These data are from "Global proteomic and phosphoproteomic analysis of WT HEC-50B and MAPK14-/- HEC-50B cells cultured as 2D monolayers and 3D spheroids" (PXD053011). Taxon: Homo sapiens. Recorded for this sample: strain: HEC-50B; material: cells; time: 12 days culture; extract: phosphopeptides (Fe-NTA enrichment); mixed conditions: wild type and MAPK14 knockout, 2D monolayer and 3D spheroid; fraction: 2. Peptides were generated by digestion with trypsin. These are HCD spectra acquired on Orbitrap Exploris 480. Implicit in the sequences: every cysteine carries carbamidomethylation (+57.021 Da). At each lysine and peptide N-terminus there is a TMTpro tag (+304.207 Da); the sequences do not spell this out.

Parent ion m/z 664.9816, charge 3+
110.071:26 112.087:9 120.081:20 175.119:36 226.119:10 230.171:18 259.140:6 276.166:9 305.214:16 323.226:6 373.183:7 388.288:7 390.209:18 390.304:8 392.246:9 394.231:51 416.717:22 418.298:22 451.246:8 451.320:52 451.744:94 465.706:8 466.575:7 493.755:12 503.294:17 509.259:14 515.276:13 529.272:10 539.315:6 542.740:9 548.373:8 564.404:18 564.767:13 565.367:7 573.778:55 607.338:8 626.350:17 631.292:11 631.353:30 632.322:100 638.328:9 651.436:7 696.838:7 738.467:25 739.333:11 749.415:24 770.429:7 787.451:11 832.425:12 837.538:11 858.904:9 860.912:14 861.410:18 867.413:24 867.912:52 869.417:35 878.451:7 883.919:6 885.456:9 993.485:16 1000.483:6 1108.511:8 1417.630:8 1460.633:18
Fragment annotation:
112.087  Imm-R-NH3
120.081  Imm-F
175.119  y1
259.140  y2-NH3
276.166  y2
305.214  whole tag
373.183  y3-NH3
390.209  y3
390.304  a1
394.231  y6^2+
418.298  b1
451.744  y7^2+
503.294  y4
509.259  y8^2+
564.767  y9-H2O^2+
565.367  b2
573.778  y9^2+
631.292  y10^2+
631.353  y5
632.322  precursor-H3PO4^3+
696.838  b9-H3PO4^2+
739.333  y12-H3PO4^2+
749.415  b4-H3PO4
770.429  y6-NH3
787.451  y6
878.451  b5-H3PO4
885.456  y7-NH3
993.485  b6-H3PO4
1000.483  y8-NH3
1108.511  b7-H3PO4
Candidates: {"LFS[Phospho]DEDDRQINTR": "very high, 99%"}
Theoretical neutral mass: 1991.9274 Da
Mass error: -2.2 ppm
Bonds covered: 12 of 12
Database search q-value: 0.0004
Source protein: Protein lin-9 homolog (LIN9, Q5TKA1)
Protein's organism: Homo sapiens